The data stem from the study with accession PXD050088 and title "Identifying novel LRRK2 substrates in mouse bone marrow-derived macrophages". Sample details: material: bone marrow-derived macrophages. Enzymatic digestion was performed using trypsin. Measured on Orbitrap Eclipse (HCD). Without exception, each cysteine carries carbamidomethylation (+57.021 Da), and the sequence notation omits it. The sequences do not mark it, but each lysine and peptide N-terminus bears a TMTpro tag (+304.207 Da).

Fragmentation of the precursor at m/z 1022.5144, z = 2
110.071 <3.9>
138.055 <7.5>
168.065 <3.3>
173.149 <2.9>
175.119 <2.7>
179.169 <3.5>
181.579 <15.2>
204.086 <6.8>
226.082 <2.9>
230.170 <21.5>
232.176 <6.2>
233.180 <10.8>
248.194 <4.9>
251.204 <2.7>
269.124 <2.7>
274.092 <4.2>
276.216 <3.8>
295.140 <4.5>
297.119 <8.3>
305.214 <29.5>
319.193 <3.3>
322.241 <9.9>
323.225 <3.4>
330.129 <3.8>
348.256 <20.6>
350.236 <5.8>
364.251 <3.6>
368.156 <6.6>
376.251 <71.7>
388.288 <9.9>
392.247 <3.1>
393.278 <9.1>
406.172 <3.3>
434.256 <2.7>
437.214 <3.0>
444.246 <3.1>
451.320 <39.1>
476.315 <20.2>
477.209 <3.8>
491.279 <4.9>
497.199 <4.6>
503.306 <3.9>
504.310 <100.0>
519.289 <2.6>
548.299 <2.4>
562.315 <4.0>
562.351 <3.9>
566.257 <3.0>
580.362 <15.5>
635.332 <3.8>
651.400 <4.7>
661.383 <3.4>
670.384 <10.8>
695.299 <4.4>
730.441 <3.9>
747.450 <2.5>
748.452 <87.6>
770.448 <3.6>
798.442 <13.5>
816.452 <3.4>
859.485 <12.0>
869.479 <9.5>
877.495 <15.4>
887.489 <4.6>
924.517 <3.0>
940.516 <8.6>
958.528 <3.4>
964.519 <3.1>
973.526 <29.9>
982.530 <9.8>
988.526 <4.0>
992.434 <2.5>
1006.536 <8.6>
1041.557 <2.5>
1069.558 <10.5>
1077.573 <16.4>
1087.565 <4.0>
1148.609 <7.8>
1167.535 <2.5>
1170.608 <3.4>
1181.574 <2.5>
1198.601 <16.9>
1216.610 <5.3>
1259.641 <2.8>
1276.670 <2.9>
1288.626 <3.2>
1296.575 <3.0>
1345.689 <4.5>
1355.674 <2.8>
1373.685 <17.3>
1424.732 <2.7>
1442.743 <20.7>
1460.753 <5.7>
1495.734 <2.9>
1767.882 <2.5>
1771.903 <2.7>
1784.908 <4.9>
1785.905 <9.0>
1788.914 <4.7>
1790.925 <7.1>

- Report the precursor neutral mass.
  2043.014 Da = 2 × (m/z − 1.00728).

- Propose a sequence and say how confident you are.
  AQPS[Phospho]QAAEEPAEK (high, 99%)

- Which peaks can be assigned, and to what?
  whole tag at 305.214; internal-AEE at 330.129; a1 at 348.256; b1 at 376.251; y1 at 451.320; a2 at 476.315; b2 at 504.310; y2-H2O at 562.351; y2 at 580.362; y3 at 651.400; b4-H3PO4 at 670.384; y4-H2O at 730.441; y4 at 748.452; b5-H3PO4 at 798.442; y5-H2O at 859.485; b6-H3PO4 at 869.479; y5 at 877.495; b7-H3PO4 at 940.516; precursor-H3PO4(2+) at 973.526; y6-H2O at 988.526; y6 at 1006.536; b8-H3PO4 at 1069.558; y7 at 1077.573; y8 at 1148.609; b8 at 1167.535; b9-H3PO4 at 1198.601; y9-NH3 at 1259.641; y9 at 1276.670; b9 at 1296.575; y10-H3PO4 at 1345.689; y11-H3PO4 at 1442.743; b12-H3PO4 at 1495.734